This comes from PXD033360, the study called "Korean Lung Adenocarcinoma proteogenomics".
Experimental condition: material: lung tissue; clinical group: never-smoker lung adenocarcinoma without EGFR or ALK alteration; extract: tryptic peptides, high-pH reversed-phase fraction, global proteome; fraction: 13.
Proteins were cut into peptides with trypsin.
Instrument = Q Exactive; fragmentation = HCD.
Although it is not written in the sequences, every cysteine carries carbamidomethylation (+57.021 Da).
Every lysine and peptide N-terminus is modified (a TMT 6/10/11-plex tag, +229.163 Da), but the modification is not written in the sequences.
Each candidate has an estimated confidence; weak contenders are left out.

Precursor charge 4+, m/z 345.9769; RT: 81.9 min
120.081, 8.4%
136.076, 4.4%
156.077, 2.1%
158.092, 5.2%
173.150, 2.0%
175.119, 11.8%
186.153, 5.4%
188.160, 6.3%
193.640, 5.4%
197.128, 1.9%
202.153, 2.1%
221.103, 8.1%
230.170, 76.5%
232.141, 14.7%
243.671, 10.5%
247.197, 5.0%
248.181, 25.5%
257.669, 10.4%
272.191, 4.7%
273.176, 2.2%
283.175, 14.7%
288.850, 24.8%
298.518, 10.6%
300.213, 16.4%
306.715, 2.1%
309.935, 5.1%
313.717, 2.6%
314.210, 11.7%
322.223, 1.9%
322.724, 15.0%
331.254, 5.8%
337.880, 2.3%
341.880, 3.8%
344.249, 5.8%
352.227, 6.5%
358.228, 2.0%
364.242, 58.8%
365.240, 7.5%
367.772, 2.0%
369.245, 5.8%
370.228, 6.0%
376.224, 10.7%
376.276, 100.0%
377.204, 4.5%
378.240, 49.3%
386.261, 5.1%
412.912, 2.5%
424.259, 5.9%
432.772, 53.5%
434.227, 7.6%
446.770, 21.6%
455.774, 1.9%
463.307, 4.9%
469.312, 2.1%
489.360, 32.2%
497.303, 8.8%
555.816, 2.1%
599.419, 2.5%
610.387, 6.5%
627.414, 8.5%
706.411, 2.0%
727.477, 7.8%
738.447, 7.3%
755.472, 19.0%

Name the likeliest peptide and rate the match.
RQLQHLK - 99%

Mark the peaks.
y_1 376.28 | cleaved tag 230.17 | b_4^2 378.24 | y_2 489.36 | b_5^2 446.77 | b_4 755.47 | b_3^2 314.21 | b_2^2 257.67 | b_2-NH3 497.30 | b_3 627.41 | a_4 727.48 | b_4-NH3 738.45 | b_3-NH3 610.39 | b_1^2 193.64 | y_3^2 313.72 | a_3 599.42

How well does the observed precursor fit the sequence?
Theoretical m/z = 345.9765, thus error = +1.3 ppm.

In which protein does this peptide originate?
Paralemmin-1 (PALM, O75781), residues 40 to 46.

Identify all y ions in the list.
y1, y2 and y3.